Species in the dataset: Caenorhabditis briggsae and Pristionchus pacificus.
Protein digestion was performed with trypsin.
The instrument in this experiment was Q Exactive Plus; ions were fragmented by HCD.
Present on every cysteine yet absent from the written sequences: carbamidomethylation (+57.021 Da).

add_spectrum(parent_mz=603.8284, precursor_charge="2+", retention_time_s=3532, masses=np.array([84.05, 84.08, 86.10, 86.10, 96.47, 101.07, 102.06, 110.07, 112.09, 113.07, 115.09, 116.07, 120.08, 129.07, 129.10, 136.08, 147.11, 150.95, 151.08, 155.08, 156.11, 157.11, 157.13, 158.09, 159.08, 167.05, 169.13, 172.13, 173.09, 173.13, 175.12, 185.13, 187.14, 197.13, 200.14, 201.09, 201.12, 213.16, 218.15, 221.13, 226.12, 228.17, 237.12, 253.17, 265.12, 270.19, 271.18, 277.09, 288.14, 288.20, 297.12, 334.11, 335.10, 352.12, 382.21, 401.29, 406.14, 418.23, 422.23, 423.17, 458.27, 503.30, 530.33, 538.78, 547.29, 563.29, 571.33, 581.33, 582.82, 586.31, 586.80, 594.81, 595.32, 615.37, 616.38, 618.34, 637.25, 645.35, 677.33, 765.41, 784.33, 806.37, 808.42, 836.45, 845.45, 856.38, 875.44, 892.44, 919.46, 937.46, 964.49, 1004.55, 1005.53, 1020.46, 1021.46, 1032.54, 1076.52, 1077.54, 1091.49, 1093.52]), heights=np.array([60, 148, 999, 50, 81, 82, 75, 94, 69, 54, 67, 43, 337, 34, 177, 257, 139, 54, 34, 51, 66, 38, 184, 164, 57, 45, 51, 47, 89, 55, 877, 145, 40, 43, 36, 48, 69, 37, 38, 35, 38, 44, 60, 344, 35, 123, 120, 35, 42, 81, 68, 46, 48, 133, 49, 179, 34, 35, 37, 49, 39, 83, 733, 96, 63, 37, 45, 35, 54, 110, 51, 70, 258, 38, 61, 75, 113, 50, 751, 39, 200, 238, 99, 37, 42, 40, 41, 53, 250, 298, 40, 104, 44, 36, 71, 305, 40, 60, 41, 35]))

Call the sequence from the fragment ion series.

Neutral precursor mass: 1205.642 Da, from m/z 603.8284 at charge 2+.

y fragments, read from the C-terminus, starting with one water and one proton (19.018):
y1 175.12: +156.10 = R
y2 288.20: +113.08 = L/I
y3 401.29: +113.09 = L/I
y4 530.33: +129.04 = E
y5 645.35: +115.02 = D
y6 808.42: +163.07 = Y
y7 937.46: +129.04 = E
Gap from the last y ion to MH+: 269.19 = a gap, perhaps L/I + R

b ions: N-terminus first, starting mass one proton (1.007):
b2 270.19: +269.18 = a gap, perhaps L/I + R
b ion 677.33: +407.14 = an unread stretch
b ion 806.37: +129.04 = E
b ion 919.46: +113.09 = L/I
b ion 1032.54: +113.08 = L/I
MH+ minus water minus the last b ion: 156.10 = R

Together the steps give [gap 269.18]EYDELLR, with each open stretch written as its mass. Mass does not tell L from I, so L stands for either.

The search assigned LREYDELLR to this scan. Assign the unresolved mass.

The gap of 269.18 is LR, calculated 269.185.
The whole peptide comes to 1205.640 Da, against 1205.642 measured.

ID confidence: 0.99
Ions assigned:
84.05 immonium E-H2O
86.10 immonium L/I
102.06 immonium E
112.09 immonium R-NH3
136.08 immonium Y
157.11 y1-H2O+
158.09 y1-NH3+
175.12 y1+
253.17 b2-NH3+
270.19 b2+
271.18 y2-NH3+
288.20 y2+
382.21 b3-NH3+
401.29 y3+
530.33 y4+
538.78 y8-NH3++
547.29 y8++
595.32 precursor-NH3++
645.35 y5+
677.33 b5+
806.37 b6+
808.42 y6+
919.46 b7+
937.46 y7+
1032.54 b8+